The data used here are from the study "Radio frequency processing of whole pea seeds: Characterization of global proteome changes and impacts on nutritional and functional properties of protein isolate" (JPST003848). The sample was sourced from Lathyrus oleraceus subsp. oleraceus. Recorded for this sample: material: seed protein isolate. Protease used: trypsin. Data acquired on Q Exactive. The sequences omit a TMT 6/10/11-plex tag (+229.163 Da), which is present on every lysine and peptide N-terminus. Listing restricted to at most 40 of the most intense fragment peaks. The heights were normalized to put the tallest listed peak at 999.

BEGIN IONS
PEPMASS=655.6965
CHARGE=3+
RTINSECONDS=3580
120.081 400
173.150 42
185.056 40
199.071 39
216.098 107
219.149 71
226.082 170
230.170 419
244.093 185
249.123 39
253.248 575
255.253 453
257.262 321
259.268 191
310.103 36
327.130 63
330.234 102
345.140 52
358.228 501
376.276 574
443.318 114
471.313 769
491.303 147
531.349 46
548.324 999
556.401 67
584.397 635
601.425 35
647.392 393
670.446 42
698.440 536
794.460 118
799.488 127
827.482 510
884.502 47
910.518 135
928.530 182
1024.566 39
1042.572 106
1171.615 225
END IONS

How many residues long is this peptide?
13 residues in total.

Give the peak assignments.
F immonium 120.08; internal TN 216.10; internal NE-H2O 226.08; intact tag 230.17; internal NE 244.09; internal NET-H2O 327.13; a1 330.23; internal NET 345.14; b1 358.23; y1 376.28; a2 443.32; b2 471.31; y2 491.30; y3 548.32; a3 556.40; b3 584.40; y4 647.39; a4 670.45; b4 698.44; y5 794.46; a5 799.49; b5 827.48; b6-H2O 910.52; b6 928.53; b7-H2O 1024.57; b7 1042.57; b8 1171.62

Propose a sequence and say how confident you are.
QLLNETNEFVGDK
Probability correct: 99%